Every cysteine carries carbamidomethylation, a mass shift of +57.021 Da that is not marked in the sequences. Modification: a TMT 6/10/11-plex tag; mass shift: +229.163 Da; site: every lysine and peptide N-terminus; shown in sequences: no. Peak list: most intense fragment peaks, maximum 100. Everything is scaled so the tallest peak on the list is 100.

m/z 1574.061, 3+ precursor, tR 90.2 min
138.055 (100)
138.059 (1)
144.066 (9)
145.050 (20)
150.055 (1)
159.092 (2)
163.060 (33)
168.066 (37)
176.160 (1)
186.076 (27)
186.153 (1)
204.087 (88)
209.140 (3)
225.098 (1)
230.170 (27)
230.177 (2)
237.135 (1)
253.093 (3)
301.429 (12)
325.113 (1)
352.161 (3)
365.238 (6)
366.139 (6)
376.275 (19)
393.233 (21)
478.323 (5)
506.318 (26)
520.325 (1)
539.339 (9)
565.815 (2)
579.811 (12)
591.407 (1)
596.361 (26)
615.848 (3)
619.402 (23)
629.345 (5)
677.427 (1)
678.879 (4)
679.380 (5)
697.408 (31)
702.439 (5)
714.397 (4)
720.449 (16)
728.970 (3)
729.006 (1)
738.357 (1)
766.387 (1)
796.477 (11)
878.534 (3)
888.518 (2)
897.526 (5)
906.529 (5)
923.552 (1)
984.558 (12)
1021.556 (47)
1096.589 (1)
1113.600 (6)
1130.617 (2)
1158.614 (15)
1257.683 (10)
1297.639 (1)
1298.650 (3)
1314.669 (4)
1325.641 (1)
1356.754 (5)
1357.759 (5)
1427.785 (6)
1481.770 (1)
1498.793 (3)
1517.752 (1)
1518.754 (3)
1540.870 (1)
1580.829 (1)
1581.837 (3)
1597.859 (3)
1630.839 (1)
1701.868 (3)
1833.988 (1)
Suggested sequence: unidentified
Measured neutral mass: 4719.161 Da

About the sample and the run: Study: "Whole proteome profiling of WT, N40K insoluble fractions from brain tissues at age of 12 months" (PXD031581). Sampled organism(s): Mus musculus. Conditions of this sample: run type: fraction series; material: hippocampus; time: 12 months of age; extract: RIPA-insoluble fraction (8 M urea, 2% SDS); tmt mix: wild type and N40K transgenic; fraction: 25. The peptides come from proteins digested with trypsin. For these measurements the instrument was Q Exactive HF and fragmentation was done by HCD.